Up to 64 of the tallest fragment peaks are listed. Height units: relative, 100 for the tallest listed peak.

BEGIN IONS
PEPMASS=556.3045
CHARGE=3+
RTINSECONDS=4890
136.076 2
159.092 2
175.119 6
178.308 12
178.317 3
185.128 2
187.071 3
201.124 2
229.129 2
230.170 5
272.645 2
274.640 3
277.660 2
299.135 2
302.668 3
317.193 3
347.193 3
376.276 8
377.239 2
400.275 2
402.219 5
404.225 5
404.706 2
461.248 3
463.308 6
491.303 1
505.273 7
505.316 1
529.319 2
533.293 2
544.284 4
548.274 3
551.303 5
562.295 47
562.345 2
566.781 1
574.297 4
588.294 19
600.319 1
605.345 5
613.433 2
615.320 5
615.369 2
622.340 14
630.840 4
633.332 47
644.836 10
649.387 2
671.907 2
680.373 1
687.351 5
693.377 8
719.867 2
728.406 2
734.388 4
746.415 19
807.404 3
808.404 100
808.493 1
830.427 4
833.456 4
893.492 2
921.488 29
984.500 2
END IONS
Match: [TMT6plex]-FSSAADILAGTSAAR
ID confidence: high
Modified residues: a TMT 6/10/11-plex tag on the N-terminus; Elemental formula: C69[13C]4H120N19[15N]O24; Calculated monoisotopic mass: 1665.8889 Da; Precursor mass error: +1.7 ppm; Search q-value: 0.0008
Annotated peaks: 175.119 [y1], 185.128 [internal LA], 187.071 [internal AD], 229.129 [y2-NH3], 230.170 [tag ion], 272.645 [y6-H2O(2+)], 317.193 [y3], 377.239 [b1], 404.225 [y4], 505.273 [y5], 533.293 [b3-H2O], 544.284 [y6-H2O], 551.303 [b3], 562.295 [y6], 615.320 [y7-H2O], 622.340 [b4], 633.332 [y7], 693.377 [b5], 728.406 [y8-H2O], 746.415 [y8], 808.404 [b6], 893.492 [a7], 921.488 [b7]

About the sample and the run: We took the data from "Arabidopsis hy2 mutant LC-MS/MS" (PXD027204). Species sampled: Arabidopsis thaliana. Seedlings lysed in urea/SDS buffer, FASP digestion, TMT6 labelling, offline pre-fractionation on Ultimate 3000, nano-LC-MS/MS on Orbitrap Fusion Lumos with EASY-nLC; Proteome Discoverer 2.1 and Scaffold Q+. Sample details: strain: Col-4; material: seedlings; genotype: wild type; medium: half-strength Murashige and Skoog, 1% sucrose, agar; fraction: 5. Cleavage enzyme: trypsin. MS instrument: Orbitrap Fusion Lumos | fragmentation: HCD.